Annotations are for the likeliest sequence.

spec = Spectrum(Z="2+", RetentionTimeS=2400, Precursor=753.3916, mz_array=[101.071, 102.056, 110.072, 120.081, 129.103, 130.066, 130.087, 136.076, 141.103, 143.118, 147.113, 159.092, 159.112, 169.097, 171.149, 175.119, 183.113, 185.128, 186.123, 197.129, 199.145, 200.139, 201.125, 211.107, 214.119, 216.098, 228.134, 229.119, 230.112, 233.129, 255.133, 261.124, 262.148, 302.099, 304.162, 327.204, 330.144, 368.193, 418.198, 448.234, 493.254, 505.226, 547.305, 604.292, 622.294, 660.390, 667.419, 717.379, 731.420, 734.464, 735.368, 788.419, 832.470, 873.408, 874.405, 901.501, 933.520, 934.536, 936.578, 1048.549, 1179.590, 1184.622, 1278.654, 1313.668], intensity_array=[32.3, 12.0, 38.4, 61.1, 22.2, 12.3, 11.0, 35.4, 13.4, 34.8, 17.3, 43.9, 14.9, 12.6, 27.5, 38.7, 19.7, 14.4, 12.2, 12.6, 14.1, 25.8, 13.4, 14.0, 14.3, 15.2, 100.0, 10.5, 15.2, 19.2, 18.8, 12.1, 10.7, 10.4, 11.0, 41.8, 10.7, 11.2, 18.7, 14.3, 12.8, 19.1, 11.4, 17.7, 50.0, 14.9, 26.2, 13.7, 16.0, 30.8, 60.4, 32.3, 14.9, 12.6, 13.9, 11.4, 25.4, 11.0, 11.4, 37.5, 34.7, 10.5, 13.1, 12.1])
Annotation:
y1 +R	175.12
y3 +LC[Carbamidomethyl]	448.23
y4 +V	547.31
y5 +L	660.39
y6 +A	731.42
y7 +T	832.47
y8 +T	933.52
y9 +D	1048.55
y10 +M	1179.59
y11 +V	1278.65
b2 +LN	228.13
b3 +V	327.20
b2-NH3	211.11
b12-H2O	1313.67
a2	200.14
Potential peptides:
- LNVMDTTALVLC[Carbamidomethyl]R (confident)
PTMs: carbamidomethylation on C12 | Precursor mass error: -3.7 ppm | Bond coverage: 10 of 12 | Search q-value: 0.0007 | Precursor neutral mass: 1504.769 Da

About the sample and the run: Sampled organism(s): Methylomonas sp. The sample: strain: DH-1; material: cells; medium: nitrate mineral salts medium with 20% methane. Enzymatic digestion was performed using trypsin. Measured on Q Exactive Plus (HCD).